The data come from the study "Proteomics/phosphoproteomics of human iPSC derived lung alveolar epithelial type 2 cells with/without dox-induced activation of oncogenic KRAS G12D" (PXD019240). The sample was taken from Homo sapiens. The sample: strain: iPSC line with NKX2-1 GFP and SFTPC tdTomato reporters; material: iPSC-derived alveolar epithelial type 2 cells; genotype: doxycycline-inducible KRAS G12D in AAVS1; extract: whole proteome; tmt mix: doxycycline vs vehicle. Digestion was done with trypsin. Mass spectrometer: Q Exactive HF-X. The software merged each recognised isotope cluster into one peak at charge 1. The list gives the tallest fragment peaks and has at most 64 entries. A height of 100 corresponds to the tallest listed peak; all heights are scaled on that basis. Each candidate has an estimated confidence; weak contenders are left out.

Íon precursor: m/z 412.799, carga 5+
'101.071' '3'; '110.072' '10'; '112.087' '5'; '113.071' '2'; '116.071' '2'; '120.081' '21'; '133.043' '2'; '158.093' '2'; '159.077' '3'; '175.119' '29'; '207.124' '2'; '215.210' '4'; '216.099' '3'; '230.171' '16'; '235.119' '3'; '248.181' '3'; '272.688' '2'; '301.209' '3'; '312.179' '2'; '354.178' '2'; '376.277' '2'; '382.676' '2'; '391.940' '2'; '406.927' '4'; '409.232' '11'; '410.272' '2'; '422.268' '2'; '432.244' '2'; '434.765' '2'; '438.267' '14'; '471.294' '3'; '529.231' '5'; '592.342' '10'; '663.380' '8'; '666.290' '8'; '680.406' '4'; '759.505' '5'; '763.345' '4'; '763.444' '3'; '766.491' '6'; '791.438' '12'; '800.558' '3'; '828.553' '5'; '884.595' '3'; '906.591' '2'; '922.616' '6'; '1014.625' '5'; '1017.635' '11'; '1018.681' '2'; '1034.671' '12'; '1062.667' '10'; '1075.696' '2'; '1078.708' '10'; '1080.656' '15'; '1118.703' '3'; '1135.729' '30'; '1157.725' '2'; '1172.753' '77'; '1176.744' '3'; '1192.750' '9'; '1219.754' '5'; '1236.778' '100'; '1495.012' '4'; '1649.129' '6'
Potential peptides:
1) [TMT6plex]-AHPGAQAFQC[Carbamidomethyl]PHC[Carbamidomethyl]GHR	confident
Modified residues: a TMT 6/10/11-plex tag on the N-terminus, carbamidomethylation on C10 and carbamidomethylation on C13 | Explained intensity: 29% | Backbone bonds with an ion: 10 of 15 | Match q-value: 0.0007 | Source protein: Zinc finger protein 219 (ZNF219, Q9P2Y4) | Location: 78-93 | Protein's organism: Homo sapiens | Precursor neutral mass: 2058.959 Da | Order not shown by the fragments: P3-G4, A7-C10, C13-G14
Fragment matches:
'101.071' '3' <imm(Q)>; '110.072' '10' <imm(H)>; '112.087' '5' <imm(R-NH3)>; '113.071' '2' <?>; '116.071' '2' <?>; '120.081' '21' <imm(F)>; '133.043' '2' <imm(C(cam))>; '158.093' '2' <y1-NH3>; '159.077' '3' <?>; '175.119' '29' <y1>; '207.124' '2' <?>; '215.210' '4' <?>; '216.099' '3' <?>; '230.171' '16' <cleaved tag>; '235.119' '3' <?>; '248.181' '3' <?>; '272.688' '2' <?>; '301.209' '3' <b1>; '312.179' '2' <y2>; '354.178' '2' <int(PGAQ)>; '376.277' '2' <?>; '382.676' '2' <?>; '391.940' '2' <?>; '406.927' '4' <?>; '409.232' '11' <?>; '410.272' '2' <a2>; '422.268' '2' <?>; '432.244' '2' <?>; '434.765' '2' <?>; '438.267' '14' <b2>; '471.294' '3' <?>; '529.231' '5' <y4>; '592.342' '10' <b4>; '663.380' '8' <b5>; '666.290' '8' <y5>; '680.406' '4' <?>; '759.505' '5' <?>; '763.345' '4' <y6>; '763.444' '3' <a6>; '766.491' '6' <?>; '791.438' '12' <b6>; '800.558' '3' <?>; '828.553' '5' <?>; '884.595' '3' <?>; '906.591' '2' <?>; '922.616' '6' <?>; '1014.625' '5' <?>; '1017.635' '11' <?>; '1018.681' '2' <?>; '1034.671' '12' <?>; '1062.667' '10' <?>; '1075.696' '2' <?>; '1078.708' '10' <?>; '1080.656' '15' <?>; '1118.703' '3' <?>; '1135.729' '30' <?>; '1157.725' '2' <?>; '1172.753' '77' <?>; '1176.744' '3' <?>; '1192.750' '9' <?>; '1219.754' '5' <?>; '1236.778' '100' <?>; '1495.012' '4' <?>; '1649.129' '6' <?>